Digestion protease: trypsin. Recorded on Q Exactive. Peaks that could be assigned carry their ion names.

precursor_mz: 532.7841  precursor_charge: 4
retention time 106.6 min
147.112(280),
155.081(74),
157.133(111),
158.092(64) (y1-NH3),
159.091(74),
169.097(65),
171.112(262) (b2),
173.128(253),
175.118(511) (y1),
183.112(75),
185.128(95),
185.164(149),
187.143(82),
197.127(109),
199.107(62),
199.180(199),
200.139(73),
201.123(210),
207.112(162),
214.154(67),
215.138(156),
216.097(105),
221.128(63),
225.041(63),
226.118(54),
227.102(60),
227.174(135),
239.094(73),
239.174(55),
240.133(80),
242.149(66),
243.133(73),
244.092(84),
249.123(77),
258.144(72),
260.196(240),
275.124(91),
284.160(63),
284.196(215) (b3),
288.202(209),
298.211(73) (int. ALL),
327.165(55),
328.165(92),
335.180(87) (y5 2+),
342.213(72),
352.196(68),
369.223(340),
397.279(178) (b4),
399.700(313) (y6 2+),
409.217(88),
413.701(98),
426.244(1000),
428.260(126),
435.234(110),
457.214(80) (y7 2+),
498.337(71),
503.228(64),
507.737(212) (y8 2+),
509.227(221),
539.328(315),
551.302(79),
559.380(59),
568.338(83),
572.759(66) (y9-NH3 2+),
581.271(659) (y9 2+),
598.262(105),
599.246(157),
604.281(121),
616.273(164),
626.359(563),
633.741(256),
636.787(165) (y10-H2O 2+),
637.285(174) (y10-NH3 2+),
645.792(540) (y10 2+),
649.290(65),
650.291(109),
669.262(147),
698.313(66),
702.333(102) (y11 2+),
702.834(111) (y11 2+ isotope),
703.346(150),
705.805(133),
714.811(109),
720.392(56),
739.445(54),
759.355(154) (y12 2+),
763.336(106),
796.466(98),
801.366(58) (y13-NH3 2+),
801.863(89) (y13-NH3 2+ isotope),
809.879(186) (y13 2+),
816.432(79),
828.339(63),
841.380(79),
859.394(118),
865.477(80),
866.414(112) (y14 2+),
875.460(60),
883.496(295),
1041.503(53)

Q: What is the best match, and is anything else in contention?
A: {"VALLITNIEFTDESHNRR": "99%"}

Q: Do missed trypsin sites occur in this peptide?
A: The sequence shows 1: after R17.

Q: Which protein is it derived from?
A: Caspase-1 (casp1, A8E0J8), residues 146 to 163.

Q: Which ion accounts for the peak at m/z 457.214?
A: m/z 457.214, ion y7 2+, the last 7 residues (DESHNRR), charge 2+.